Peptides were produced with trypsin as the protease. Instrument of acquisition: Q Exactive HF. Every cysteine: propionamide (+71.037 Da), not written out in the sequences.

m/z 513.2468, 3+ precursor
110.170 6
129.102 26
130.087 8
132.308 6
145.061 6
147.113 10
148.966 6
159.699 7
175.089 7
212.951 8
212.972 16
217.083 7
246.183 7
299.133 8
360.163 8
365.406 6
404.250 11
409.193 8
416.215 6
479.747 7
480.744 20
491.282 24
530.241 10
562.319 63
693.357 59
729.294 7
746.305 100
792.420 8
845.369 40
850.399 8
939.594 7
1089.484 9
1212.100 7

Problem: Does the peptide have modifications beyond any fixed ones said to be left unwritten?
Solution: No.

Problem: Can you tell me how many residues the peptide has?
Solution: The peptide is 16 residues long.

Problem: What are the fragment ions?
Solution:
* 147.113 = y1 +K
* 246.183 = y2 +V
* 404.250 = y4 +SA
* 491.282 = y5 +S
* 562.319 = y6 +A
* 693.357 = y7 +M
* 792.420 = y8 +V
* 145.061 = b2 +SG
* 746.305 = b8
* 845.369 = b9 +V
* 129.102 = y1-H2O
* 130.087 = y1-NH3
* 217.083 = int SE

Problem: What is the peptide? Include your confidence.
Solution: SGGRGDSEVMASSAVK [0.99]

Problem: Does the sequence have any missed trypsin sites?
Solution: After R4; 1 in total.

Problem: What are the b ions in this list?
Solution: b2, b8 and b9.

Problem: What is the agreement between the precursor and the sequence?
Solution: Against the calculated m/z of 513.2473, the error is -1.1 ppm.

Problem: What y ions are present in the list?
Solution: y1, y2, y4, y5, y6, y7 and y8.